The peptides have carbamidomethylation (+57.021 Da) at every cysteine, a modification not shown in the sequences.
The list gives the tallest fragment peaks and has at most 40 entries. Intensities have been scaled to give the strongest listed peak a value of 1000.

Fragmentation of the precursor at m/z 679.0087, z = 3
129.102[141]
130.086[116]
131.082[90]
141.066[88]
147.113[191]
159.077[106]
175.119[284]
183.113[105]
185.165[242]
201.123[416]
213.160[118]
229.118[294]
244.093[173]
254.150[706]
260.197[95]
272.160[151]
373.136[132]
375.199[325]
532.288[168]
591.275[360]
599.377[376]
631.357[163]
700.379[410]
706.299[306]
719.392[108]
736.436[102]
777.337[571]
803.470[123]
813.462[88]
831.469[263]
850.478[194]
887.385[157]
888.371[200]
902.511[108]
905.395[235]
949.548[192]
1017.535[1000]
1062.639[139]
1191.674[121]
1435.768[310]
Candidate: RVFEVSLADLQADTDAER
Estimated probability: 99%
Modified residues: none
Molecular formula: C86H139N25O32
Calculated mass: 2034.0018 Da
Precursor error: +1.2 ppm
Matched intensity: 67%
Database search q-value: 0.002
Protein's organism: Spodoptera frugiperda
Order taken from the database: R1-E4, S6-L7, T14-D15, A16-E17
Marked peaks:
129.102[141] none
130.086[116] none
131.082[90] none
141.066[88] none
147.113[191] none
159.077[106] none
175.119[284] y1
183.113[105] internal SL-H2O
185.165[242] none
201.123[416] internal SL
213.160[118] none
229.118[294] internal EV
244.093[173] none
254.150[706] internal SLA-H2O
260.197[95] none
272.160[151] internal SLA
373.136[132] none
375.199[325] y3
532.288[168] b4
591.275[360] y5
599.377[376] none
631.357[163] b5
700.379[410] b6-H2O
706.299[306] y6
719.392[108] none
736.436[102] none
777.337[571] y7
803.470[123] none
813.462[88] b7-H2O
831.469[263] b7
850.478[194] none
887.385[157] y8-H2O
888.371[200] y8-NH3
902.511[108] b8
905.395[235] y8
949.548[192] none
1017.535[1000] b9
1062.639[139] none
1191.674[121] none
1435.768[310] none

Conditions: The study's record names Spodoptera frugiperda and Trichoplusia ni. Peptides were generated by digestion with trypsin. Peaks come from MaxQuant's processed lists, in which most multiply charged fragments are given as 1+.